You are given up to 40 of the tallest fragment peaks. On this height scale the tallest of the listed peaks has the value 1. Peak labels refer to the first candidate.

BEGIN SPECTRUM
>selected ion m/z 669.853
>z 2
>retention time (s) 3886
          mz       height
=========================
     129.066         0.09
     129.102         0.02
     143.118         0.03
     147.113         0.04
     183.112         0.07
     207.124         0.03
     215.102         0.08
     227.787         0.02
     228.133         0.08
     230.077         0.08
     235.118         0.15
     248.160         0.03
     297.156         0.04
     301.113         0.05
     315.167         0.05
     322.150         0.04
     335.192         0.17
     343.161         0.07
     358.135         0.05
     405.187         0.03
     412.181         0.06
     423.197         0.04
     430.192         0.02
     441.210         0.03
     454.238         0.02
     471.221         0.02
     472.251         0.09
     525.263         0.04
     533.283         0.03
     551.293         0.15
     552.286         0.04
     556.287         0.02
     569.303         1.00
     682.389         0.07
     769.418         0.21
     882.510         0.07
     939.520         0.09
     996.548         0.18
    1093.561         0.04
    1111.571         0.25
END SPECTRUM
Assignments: 147.113 y1, 248.160 y2, 335.192 y3, 472.251 y4, 569.303 y5, 682.389 y6, 769.418 y7, 882.510 y8, 939.520 y9, 996.548 y10, 1111.571 y11, 556.287 y11(2+), 129.066 b2, 228.133 b3, 343.161 b4, 129.102 y1-H2O, 454.238 y4-H2O, 551.293 y5-H2O, 1093.561 y11-H2O, 315.167 a4, 207.124 int. PH-CO, 215.102 int. VD, 230.077 int. DGG, 235.118 int. PH, 322.150 int. PHS, 423.197 int. PHST
Proposed peptide: GAVDGGLSIPHSTK (high)
Molecular formula: C57H95N17O20 | Monoisotopic mass: 1337.6939 Da | Bonds covered: 12 of 13 | Taxon: Mus musculus | Precursor neutral mass: 1337.691 Da

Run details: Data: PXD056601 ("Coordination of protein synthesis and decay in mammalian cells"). The sample derives from Mus musculus. The protein sample was treated with trypsin for digestion. MS/MS on Orbitrap Exploris 480, fragmentation by HCD.